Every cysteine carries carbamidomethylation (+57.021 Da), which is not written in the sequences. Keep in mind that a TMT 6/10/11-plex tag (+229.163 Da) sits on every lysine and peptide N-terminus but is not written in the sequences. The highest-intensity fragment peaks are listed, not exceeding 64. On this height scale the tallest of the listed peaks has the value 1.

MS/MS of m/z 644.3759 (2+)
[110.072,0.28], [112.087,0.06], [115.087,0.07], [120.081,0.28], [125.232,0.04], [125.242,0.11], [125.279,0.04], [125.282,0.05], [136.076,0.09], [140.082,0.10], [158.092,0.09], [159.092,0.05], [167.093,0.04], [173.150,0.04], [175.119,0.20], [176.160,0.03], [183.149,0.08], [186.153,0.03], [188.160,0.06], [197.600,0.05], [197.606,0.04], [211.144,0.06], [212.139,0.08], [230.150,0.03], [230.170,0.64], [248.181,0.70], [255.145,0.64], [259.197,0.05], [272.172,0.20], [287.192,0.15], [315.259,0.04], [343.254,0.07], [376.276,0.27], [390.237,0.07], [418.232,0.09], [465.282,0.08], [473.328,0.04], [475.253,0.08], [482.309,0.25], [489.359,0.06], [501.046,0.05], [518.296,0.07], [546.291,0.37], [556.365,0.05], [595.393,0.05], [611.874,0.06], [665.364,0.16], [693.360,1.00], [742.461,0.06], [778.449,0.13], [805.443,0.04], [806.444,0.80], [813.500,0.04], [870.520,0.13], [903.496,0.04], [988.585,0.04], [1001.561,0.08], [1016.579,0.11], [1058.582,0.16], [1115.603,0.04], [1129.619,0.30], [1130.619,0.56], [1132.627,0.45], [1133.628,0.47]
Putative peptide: GMGAFIPLPR - near certain
Modified residues: only the fixed ones | Elemental formula: C57[13C]4H99N14[15N]O13S | Calculated mass: 1286.7372 Da | Precursor mass error: +0.0 ppm | Share of listed intensity explained: 57% | Observed mass: 1286.737 Da | Stretches of unproven order: none
Annotated peaks: imm(R-NH3) (112.087), imm(F) (120.081), y1-NH3 (158.092), y1 (175.119), int IP-CO (183.149), int IP (211.144), intact tag (230.170), y2-NH3 (255.145), a1 (259.197), y2 (272.172), b1 (287.192), a2 (390.237), b2 (418.232), y4-NH3 (465.282), b3 (475.253), y4 (482.309), a4 (518.296), b4 (546.291), y5 (595.393), a5 (665.364), b5 (693.360), y6 (742.461), a6 (778.449), b6 (806.444), y7 (813.500), y8 (870.520), b7 (903.496), a8 (988.585), y9 (1001.561), b8 (1016.579)

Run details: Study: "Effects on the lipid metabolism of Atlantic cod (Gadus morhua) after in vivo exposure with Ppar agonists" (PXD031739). The sample analysed here came from Gadus morhua. Liver lysed in urea, trypsin digested, TMT 10-plex labelled, high-pH reversed-phase fractionated into 8 fractions, 2-hour nano-LC gradient, Q Exactive HF. Cleaved with trypsin. The fragmentation method was HCD.